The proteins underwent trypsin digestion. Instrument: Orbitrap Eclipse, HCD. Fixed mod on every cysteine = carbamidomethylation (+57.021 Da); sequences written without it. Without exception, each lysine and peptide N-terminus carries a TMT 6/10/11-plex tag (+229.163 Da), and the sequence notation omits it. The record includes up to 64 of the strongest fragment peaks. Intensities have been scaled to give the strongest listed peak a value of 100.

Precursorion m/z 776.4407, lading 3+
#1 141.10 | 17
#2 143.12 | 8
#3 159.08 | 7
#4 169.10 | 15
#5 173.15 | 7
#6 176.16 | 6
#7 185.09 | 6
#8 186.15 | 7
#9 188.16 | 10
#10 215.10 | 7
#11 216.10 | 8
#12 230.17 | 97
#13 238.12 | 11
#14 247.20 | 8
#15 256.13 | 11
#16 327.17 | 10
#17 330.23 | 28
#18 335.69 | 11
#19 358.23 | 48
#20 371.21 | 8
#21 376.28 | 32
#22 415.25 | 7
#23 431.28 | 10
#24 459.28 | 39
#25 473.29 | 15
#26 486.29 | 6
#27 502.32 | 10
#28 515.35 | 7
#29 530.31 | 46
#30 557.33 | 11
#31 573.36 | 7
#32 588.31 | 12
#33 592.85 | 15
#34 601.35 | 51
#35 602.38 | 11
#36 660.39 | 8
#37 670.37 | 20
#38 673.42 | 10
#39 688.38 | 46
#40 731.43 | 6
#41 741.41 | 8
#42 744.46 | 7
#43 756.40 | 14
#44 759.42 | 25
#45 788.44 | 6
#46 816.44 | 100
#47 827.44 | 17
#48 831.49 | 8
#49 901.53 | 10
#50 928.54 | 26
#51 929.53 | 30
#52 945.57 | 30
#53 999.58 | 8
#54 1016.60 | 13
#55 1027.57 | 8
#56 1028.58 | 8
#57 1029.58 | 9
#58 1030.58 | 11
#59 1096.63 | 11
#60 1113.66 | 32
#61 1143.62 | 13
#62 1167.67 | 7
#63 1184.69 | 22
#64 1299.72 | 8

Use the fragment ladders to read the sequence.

The precursor is at m/z 776.4407, its charge is 3+, and its neutral mass is 2326.300 Da.

Start at 19.018 (water plus a proton) and follow the y series from the C-terminus:
y1 376.28: +357.26 = K(+229.16)
y? 945.57: +569.29 = an unresolved gap
y? 1016.60: +71.03 = A
y? 1113.66: +97.06 = P
y? 1184.69: +71.03 = A
y? 1299.72: +115.03 = D
The gap from the last y ion to the whole peptide (MH+) is 1027.59, which corresponds to an unresolved gap

Stepping through the b ions from the N-terminus, beginning from a proton (1.007):
b1 358.23: +357.22 = Q with the terminal +229.16
b2 459.28: +101.05 = T
b3 530.31: +71.03 = A
b4 601.35: +71.04 = A
b5 688.38: +87.03 = S
b6 759.42: +71.04 = A
b7 816.44: +57.02 = G
b8 929.53: +113.09 = L/I
b10 1143.62: +214.09 = a gap (could be D + V, in either order)

b 929.53 plus y 1299.72 differs from the neutral mass plus two protons by 99.06 = V

Sequence with mass gaps: QTAASAGLVDAPA[569.29]K. Mass does not tell L from I, so L stands for either.

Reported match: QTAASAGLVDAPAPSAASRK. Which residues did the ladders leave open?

569.29: PSAASR, 569.292 by calculation
Calculated mass 2326.301 Da; observed 2326.300 Da.

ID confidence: almost certain, 99%
Ions assigned:
141.10 internal AP-CO
159.08 internal AS
169.10 internal AP
185.09 internal PS
215.10 internal VD
216.10 internal SAG
230.17 cleaved tag
238.12 internal APS-H2O
256.13 internal APS
327.17 internal APSA
330.23 a1
358.23 b1
376.28 y1
431.28 a2
459.28 b2
473.29 y7++
502.32 a3
515.35 y2-NH3
530.31 b3
557.33 y9++
573.36 a4
592.85 y10++
601.35 b4
602.38 y3-NH3
660.39 a5
670.37 b5-H2O
673.42 y4-NH3
688.38 b5
731.43 a6
741.41 b6-H2O
744.46 y5-NH3
759.42 b6
788.44 a7
816.44 b7
831.49 y6-NH3
901.53 a8
928.54 y7-NH3
929.53 b8
945.57 y7
999.58 y8-NH3
1016.60 y8
1096.63 y9-NH3
1113.66 y9
1143.62 b10
1167.67 y10-NH3
1184.69 y10
1299.72 y11